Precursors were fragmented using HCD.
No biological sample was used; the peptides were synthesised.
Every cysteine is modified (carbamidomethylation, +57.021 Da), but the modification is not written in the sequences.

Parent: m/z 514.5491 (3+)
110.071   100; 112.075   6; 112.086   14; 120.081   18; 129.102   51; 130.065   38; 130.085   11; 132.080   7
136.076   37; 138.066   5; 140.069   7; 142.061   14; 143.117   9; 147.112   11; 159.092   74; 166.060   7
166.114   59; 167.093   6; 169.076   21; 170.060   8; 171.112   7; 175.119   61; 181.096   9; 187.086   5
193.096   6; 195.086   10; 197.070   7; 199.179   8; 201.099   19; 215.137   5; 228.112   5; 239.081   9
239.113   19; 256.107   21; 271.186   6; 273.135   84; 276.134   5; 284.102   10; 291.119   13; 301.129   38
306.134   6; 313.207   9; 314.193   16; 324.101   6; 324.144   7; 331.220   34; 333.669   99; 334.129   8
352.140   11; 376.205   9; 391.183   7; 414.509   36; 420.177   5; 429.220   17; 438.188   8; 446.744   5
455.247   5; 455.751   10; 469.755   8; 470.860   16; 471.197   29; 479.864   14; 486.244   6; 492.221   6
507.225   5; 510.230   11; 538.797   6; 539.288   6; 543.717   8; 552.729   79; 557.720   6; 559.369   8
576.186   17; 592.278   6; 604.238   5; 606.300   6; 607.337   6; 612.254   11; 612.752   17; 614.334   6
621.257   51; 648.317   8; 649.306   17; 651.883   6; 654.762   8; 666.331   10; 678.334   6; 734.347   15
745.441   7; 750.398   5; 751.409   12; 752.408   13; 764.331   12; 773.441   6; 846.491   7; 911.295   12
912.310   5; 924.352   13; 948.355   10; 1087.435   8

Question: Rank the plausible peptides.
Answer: NWHYCDGYDRR, high, 99%

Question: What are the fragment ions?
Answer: 175.119 = y1, 331.220 = y2, 166.114 = y2^2, 666.331 = y5, 333.669 = y5^2, 391.183 = y6^2, 471.197 = y7^2, 552.729 = y8^2, 621.257 = y9^2, 414.509 = y9^3, 301.129 = b2, 438.188 = b3, 313.207 = y2-H2O, 314.193 = y2-NH3, 429.220 = y3-NH3, 592.278 = y4-NH3, 648.317 = y5-H2O, 649.306 = y5-NH3, 764.331 = y6-NH3, 1087.435 = y8-NH3, 612.254 = y9-H2O^2, 612.752 = y9-NH3^2, 284.102 = b2-NH3, 420.177 = b3-H2O, 273.135 = a2, 324.101 = int(YC), 324.144 = int(WH), 492.221 = int(GYDR), 576.186 = int(HYCD), 110.071 = imm H, 112.086 = imm R-NH3, 136.076 = imm Y, 159.092 = imm W